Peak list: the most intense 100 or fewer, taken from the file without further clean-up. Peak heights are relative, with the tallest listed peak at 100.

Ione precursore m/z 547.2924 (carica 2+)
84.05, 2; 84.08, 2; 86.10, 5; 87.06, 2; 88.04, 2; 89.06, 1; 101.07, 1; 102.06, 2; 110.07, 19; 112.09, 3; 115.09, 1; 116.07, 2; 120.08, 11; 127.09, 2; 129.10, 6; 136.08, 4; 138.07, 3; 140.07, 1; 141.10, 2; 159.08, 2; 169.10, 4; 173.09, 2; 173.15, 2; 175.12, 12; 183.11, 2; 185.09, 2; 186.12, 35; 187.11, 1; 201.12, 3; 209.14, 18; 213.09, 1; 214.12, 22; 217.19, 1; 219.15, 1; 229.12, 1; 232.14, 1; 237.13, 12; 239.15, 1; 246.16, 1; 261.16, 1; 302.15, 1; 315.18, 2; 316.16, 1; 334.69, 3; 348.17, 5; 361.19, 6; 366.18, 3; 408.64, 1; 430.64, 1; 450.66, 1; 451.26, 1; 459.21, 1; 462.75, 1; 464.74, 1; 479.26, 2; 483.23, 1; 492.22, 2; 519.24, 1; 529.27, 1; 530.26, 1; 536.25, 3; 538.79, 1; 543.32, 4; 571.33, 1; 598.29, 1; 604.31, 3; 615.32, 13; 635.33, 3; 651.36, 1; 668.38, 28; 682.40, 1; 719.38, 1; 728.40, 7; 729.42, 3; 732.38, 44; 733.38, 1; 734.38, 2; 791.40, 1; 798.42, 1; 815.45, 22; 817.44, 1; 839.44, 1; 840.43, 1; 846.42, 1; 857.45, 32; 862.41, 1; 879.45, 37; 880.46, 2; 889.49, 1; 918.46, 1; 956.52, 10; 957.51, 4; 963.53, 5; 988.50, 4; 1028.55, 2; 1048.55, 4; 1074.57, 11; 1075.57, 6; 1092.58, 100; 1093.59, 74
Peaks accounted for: {"175.12": "y1 +R", "615.32": "y5", "728.40": "y6 +L", "857.45": "y7 +E", "956.52": "y8 +V", "237.13": "b2 +HV", "366.18": "b3 +E", "479.26": "b4 +L", "791.40": "b7 +PSQ", "598.29": "y5-NH3", "839.44": "y7-H2O", "840.43": "y7-NH3", "348.17": "b3-H2O", "209.14": "a2", "451.26": "a4", "84.05": "imm. E-H2O", "86.10": "imm. L/I", "101.07": "imm. Q", "102.06": "imm. E", "110.07": "imm. H", "112.09": "imm. R-NH3"}
Hits: {"HVELPSQQR": 0.99}
Formula: C46H76N16O15
Mass error: +2.4 ppm
Intensity explained: 23%
Order taken from the database: P5-Q7

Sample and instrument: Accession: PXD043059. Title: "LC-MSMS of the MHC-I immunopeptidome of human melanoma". Sample: Homo sapiens. The sample: extract: MHC class I immunoprecipitated peptides. Proteolytic digestion was not part of the sample preparation. Measured on orbitrap.